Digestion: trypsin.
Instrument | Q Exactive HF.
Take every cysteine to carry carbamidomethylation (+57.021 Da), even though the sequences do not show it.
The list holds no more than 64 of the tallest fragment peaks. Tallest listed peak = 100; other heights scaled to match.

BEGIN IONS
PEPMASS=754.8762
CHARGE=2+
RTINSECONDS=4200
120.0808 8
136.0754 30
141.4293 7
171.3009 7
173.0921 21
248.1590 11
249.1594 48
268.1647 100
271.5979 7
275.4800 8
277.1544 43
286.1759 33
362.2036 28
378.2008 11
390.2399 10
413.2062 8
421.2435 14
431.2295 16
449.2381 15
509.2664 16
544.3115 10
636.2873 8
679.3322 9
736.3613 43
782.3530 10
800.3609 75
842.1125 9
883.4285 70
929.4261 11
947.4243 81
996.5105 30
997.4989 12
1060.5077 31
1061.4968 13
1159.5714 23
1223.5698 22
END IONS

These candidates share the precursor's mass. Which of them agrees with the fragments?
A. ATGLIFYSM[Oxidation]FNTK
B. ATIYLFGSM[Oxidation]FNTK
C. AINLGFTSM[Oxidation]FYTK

Select B (ATIYLFGSM[Oxidation]FNTK).

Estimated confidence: 99%
Annotated peaks: [(120.0808, "F immonium"), (136.0754, "Y immonium"), (173.0921, "b2"), (248.1590, "y2"), (249.1594, "IY-CO internal"), (268.1647, "b3-H2O"), (277.1544, "IY internal"), (286.1759, "b3"), (362.2036, "y3"), (378.2008, "TIY internal"), (390.2399, "IYL internal"), (421.2435, "a4"), (431.2295, "b4-H2O"), (449.2381, "b4"), (509.2664, "y4"), (544.3115, "b5-H2O"), (736.3613, "y7-CH4SO"), (782.3530, "y7-H2O"), (800.3609, "y7"), (883.4285, "y8-CH4SO"), (929.4261, "y8-H2O"), (947.4243, "y8"), (996.5105, "y9-CH4SO"), (1060.5077, "y9"), (1159.5714, "y10-CH4SO"), (1223.5698, "y10")]